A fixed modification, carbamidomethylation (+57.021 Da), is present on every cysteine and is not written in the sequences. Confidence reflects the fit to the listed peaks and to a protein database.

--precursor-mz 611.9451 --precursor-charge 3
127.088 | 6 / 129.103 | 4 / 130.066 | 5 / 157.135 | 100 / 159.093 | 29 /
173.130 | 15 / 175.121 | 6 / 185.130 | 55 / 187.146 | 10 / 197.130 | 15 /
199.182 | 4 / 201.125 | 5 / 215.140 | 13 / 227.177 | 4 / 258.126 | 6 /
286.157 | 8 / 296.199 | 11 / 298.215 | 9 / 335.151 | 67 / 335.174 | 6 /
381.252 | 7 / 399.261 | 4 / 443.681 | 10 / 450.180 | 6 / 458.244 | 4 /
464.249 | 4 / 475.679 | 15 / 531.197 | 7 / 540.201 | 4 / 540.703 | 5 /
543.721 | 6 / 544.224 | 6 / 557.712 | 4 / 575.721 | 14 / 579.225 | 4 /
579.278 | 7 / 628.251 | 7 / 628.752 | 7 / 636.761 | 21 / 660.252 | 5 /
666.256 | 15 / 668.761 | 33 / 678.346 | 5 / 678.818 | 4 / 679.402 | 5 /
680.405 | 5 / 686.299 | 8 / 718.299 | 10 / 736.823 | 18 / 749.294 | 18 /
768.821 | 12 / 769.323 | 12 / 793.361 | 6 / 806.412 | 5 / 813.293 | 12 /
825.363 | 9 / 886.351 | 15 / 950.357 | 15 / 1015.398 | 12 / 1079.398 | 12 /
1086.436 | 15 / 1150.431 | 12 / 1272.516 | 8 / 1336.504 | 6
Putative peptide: ALLTVWAEHM[Oxidation]SEDCR 99%
Formula: C77H120N22O26S2
Intensity explained: 89%
Bonds covered: 13 of 14
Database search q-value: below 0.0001
Protein match: 60S ribosomal protein L3 (LOC113506956, A0A7E5WYP5)
Protein positions: 101-115
Neutral mass: 1832.813 Da
Peak annotations: y1 (175.121) | y2 (335.151) | y3 (450.180) | y4 (579.225) | y5 (666.256) | y6 (813.293) | y7 (950.357) | y7^2+ (475.679) | y8 (1079.398) | y8^2+ (540.201) | y9 (1150.431) | y9^2+ (575.721) | y10 (1336.504) | y10^2+ (668.761) | y11^2+ (718.299) | y12^2+ (768.821) | y13^2+ (825.363) | b2 (185.130) | b3 (298.215) | b4 (399.261) | y6-CH4SO (749.294) | y7-CH4SO (886.351) | y7-CH4SO^2+ (443.681) | y8-CH4SO (1015.398) | y8-H2O^2+ (531.197) | y9-CH4SO (1086.436) | y9-CH4SO^2+ (543.721) | y10-CH4SO (1272.516) | y10-CH4SO^2+ (636.761) | y10-NH3^2+ (660.252) | y11-CH4SO^2+ (686.299) | y12-CH4SO^2+ (736.823) | y13-CH4SO^2+ (793.361) | b4-H2O (381.252) | a2 (157.135) | internal-TV-CO (173.130) | internal-LT-CO (187.146) | internal-LT-H2O (197.130) | internal-LL-CO (199.182) | internal-TV (201.125) | internal-LT (215.140) | internal-LL (227.177) | internal-WA (258.126) | internal-VW (286.157) | internal-TVWA (458.244) | immonium W (159.093) | y8^2+ M+1 (540.703) | y9-CH4SO^2+ M+1 (544.224) | y12^2+ M+1 (769.323)

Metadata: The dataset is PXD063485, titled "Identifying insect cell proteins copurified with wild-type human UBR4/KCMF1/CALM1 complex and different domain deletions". Species sampled: Trichoplusia ni. Experimental condition: strain: High Five cells; material: purified recombinant human UBR4/KCMF1/CALM1 complex with copurified insect proteins; extract: HisTrap affinity and size-exclusion purification. For digestion, trypsin was used. Instrument used: Orbitrap Exploris 480. Fragmentation used: HCD.